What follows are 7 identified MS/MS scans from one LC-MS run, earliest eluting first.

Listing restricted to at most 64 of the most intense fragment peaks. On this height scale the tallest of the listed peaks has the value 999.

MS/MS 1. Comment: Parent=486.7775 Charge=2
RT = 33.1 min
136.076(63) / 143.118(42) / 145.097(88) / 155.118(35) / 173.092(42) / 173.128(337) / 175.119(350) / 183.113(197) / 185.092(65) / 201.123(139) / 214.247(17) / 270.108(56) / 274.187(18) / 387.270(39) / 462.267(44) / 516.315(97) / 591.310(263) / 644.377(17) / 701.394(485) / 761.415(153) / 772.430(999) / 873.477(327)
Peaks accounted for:
internal-TA-CO	145.097
internal-TA	173.092
a2	173.128
y1	175.119
b2-H2O	183.113
b2	201.123
y2	274.187
y3	387.270
y4	516.315
y5	644.377
y6	701.394
y7	772.430
y8	873.477
Likeliest peptide: VTAGQELVR - 99%
Molecular formula: C41H73N13O14
Precursor error: +0.5 ppm

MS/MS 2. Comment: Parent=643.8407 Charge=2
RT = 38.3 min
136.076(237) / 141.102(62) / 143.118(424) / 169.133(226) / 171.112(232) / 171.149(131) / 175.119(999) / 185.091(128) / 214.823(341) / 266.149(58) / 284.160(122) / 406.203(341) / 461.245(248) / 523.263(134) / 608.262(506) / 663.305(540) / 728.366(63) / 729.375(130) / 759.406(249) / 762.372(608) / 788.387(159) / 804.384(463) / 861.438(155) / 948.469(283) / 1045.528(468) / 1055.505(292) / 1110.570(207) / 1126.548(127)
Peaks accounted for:
a2	143.118
b2	171.112
y1	175.119
internal-PS	185.091
internal-PSV-H2O	266.149
internal-PSV	284.160
y4	461.245
y10++	523.263
y6	663.305
y7	762.372
y8	861.438
y9	948.469
y10	1045.528
Likeliest peptide: GIAPSVVSDQTGR - 99%
Molecular formula: C53H91N17O20
Precursor error: +3.3 ppm

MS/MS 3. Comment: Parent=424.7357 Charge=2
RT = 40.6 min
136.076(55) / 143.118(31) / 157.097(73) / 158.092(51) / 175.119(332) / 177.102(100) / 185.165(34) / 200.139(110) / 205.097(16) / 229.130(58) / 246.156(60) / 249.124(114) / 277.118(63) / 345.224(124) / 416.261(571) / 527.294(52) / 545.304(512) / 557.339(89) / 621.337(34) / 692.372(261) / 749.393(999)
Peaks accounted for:
b2	157.097
y1-NH3	158.092
y1	175.119
internal-GF-CO	177.102
internal-GF	205.097
y2-NH3	229.130
y2	246.156
internal-FE-CO	249.124
internal-FE	277.118
y3	345.224
y4	416.261
y5-H2O	527.294
y5	545.304
y6	692.372
y7	749.393
Likeliest peptide: VGFEAVAR - 99%
Molecular formula: C38H61N11O11
Precursor error: +1.9 ppm

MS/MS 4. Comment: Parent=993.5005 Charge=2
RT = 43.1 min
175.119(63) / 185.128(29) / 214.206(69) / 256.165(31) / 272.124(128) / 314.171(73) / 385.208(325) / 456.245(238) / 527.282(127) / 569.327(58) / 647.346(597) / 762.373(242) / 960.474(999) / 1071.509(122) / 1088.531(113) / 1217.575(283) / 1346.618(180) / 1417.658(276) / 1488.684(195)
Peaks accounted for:
y1	175.119
b2	185.128
b3	256.165
internal-AAE	272.124
internal-AEL	314.171
b4	385.208
b6	569.327
y7	647.346
y8	762.373
y10	960.474
y11-NH3	1071.509
y11	1088.531
y12	1217.575
y13	1346.618
y14	1417.658
y15	1488.684
Likeliest peptide: IAAELAAEEQPTDATASAAR - 90%
Molecular formula: C82H136N24O33
Precursor error: +8.2 ppm

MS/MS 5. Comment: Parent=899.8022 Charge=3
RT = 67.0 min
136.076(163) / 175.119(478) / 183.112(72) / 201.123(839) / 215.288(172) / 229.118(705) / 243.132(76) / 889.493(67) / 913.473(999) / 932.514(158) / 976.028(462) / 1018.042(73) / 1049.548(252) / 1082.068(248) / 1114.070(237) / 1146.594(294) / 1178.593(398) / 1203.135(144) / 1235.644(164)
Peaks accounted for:
y1	175.119
a2	201.123
b2	229.118
internal-IE	243.132
y8	913.473
y17++	932.514
y18++	976.028
y19++	1049.548
y20-CH4SO++	1082.068
y20++	1114.070
y21-CH4SO++	1146.594
y21++	1178.593
Likeliest peptide: EVIEEM[Oxidation]SSGVERPIVLPLSNPTER - 90%
Molecular formula: C115H193N31O41S
Precursor error: +5.8 ppm

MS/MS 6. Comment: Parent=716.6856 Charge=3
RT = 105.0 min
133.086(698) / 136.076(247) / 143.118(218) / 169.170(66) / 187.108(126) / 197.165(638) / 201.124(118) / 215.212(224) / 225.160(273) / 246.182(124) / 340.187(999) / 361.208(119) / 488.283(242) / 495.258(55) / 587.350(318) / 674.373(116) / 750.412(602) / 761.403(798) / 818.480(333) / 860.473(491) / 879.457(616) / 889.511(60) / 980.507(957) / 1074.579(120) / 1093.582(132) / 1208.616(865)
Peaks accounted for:
immonium Y	136.076
b2	201.124
y2	246.182
y3	361.208
y6	674.373
y7	761.403
y8	860.473
y10	1074.579
Likeliest peptide: VTYDEGYFVDVVSEALDVK - 90%
Molecular formula: C98H146N20O34
Precursor error: +1.8 ppm

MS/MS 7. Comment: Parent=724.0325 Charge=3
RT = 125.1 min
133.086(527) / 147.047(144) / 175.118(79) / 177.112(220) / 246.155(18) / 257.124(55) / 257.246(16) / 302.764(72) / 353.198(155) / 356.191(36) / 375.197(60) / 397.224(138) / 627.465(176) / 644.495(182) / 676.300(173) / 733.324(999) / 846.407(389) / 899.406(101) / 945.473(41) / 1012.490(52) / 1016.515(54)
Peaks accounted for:
y1	175.118
y2	246.155
b4	257.124
b5	356.191
y3	375.197
y5	676.300
y6	733.324
y7	846.407
b10	899.406
y8	945.473
b11	1012.490
y9	1016.515
Likeliest peptide: GGAAVDEVAEIAAAVLGWDEAR - 99%
Molecular formula: C94H148N26O33
Precursor error: +2.5 ppm

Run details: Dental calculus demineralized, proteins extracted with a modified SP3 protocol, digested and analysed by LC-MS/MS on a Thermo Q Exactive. Experimental condition: organism: Homo sapiens (ancient); material: dental calculus; extract: demineralized, SP3 protein extraction. Cleavage enzyme: trypsin. The instrument in this experiment was Q Exactive.